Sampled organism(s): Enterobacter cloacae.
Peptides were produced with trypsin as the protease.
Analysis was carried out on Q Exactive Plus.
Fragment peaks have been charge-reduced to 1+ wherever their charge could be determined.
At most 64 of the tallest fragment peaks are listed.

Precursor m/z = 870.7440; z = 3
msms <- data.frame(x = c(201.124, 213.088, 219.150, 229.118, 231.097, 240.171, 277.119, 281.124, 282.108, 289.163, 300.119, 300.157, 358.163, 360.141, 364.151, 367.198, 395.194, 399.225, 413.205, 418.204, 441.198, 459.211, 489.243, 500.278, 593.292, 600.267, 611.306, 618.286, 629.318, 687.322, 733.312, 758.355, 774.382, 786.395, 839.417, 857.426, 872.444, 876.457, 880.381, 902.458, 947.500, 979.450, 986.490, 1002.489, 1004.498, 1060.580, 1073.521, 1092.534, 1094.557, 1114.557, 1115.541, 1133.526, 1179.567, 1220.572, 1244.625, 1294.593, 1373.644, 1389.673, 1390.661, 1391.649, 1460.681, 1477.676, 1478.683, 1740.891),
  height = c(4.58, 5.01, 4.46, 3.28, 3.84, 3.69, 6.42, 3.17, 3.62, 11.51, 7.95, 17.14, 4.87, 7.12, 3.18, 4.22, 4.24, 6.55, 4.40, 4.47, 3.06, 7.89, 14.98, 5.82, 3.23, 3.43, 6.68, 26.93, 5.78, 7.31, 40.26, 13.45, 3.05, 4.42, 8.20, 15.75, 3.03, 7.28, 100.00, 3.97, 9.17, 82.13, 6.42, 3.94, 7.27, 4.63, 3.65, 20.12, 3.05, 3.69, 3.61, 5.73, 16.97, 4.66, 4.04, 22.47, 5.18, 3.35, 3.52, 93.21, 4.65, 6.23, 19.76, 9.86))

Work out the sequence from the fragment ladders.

Neutral precursor mass: 2609.210 Da, from m/z 870.7440 at charge 3+.

Reading the y ions from the C-terminus, with water plus a proton (19.018) as the start:
y2 289.163: +270.145 = possibly N + R
y3 418.204: +129.041 = E
y4 489.243: +71.039 = A
y5 618.286: +129.043 = E
y6 733.312: +115.026 = D
y7 880.381: +147.069 = F
y8 979.450: +99.069 = V
y9 1092.534: +113.084 = L/I
y10 1179.567: +87.033 = S
y12 1390.661: +211.094 = possibly N + P
From the last y ion up to MH+: 1219.56 = an open gap

b series, N-terminal residue first, counted from a proton (1.007):
b? 300.157: +299.150 = possibly L/I + W
b? 399.225: +99.068 = V
b? 500.278: +101.053 = T
b? 629.318: +129.040 = E
b? 758.355: +129.037 = E
b? 857.426: +99.071 = V
b? 1004.498: +147.072 = F
b? 1220.572: +216.074 = possibly D + T, or E + S

Putting the steps together: [299.150]VTEEVF[216.074][211.094]SLVFDEAE[270.145]. This is not a full sequence. Any L could be I.

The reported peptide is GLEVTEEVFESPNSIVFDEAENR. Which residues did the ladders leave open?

- GLE: calculated 299.148, observed 299.150
- ES: calculated 216.075, observed 216.074
- PN: calculated 211.096, observed 211.094
- NR: calculated 270.144, observed 270.145
Calculated mass 2609.213 Da; observed 2609.210 Da.

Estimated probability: 99%
Assignments: {"201.124": "internal VT", "213.088": "internal TE-H2O", "229.118": "internal EV", "231.097": "internal TE", "277.119": "internal FE", "289.163": "y2", "300.157": "b3", "358.163": "internal EEV", "360.141": "internal TEE", "364.151": "internal FES", "399.225": "b4", "418.204": "y3", "459.211": "internal EVTE", "489.243": "y4", "500.278": "b5", "611.306": "b6-H2O", "618.286": "y5", "629.318": "b6", "687.322": "y12-NH3++", "733.312": "y6", "758.355": "b7", "839.417": "b8-H2O", "857.426": "b8", "880.381": "y7", "979.450": "y8", "986.490": "b9-H2O", "1004.498": "b9", "1092.534": "y9", "1179.567": "y10", "1220.572": "b11", "1373.644": "y12-NH3", "1390.661": "y12", "1460.681": "y13-NH3"}